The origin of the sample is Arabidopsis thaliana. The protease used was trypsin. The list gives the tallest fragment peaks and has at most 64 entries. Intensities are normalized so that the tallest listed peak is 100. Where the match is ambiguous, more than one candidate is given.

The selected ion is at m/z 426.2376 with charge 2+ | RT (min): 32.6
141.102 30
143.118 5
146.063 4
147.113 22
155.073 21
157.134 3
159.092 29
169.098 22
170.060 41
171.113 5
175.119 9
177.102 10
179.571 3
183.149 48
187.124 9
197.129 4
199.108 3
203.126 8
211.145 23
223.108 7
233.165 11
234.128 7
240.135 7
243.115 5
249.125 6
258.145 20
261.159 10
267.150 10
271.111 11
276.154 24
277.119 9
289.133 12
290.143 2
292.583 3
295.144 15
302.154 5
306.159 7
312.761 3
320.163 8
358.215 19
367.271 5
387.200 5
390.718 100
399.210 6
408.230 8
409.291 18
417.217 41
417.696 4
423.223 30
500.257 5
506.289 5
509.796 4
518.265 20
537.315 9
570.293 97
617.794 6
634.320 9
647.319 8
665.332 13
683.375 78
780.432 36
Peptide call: APIFFEK - near certain, 99%
Formula: C43H62N8O10
Intensity explained: 62%
Bond coverage: 6 of 6
Fragment ions:
141.102 30 a2
143.118 5 ?
146.063 4 ?
147.113 22 y1
155.073 21 ?
157.134 3 ?
159.092 29 ?
169.098 22 b2
170.060 41 ?
171.113 5 ?
175.119 9 ?
177.102 10 ?
179.571 3 ?
183.149 48 internal-PI-CO
187.124 9 ?
197.129 4 ?
199.108 3 ?
203.126 8 ?
211.145 23 internal-PI
223.108 7 ?
233.165 11 internal-IF-CO
234.128 7 ?
240.135 7 ?
243.115 5 ?
249.125 6 internal-FE-CO
258.145 20 y2-H2O
261.159 10 internal-IF
267.150 10 internal-FF-CO
271.111 11 ?
276.154 24 y2
277.119 9 internal-FE
289.133 12 ?
290.143 2 ?
292.583 3 ?
295.144 15 internal-FF
302.154 5 ?
306.159 7 ?
312.761 3 ?
320.163 8 ?
358.215 19 internal-PIF
367.271 5 ?
387.200 5 ?
390.718 100 y6^2
399.210 6 ?
408.230 8 internal-IFF
409.291 18 ?
417.217 41 ?
417.696 4 ?
423.223 30 y3
500.257 5 ?
506.289 5 ?
509.796 4 ?
518.265 20 ?
537.315 9 ?
570.293 97 y4
617.794 6 ?
634.320 9 internal-PIFFE
647.319 8 ?
665.332 13 ?
683.375 78 y5
780.432 36 y6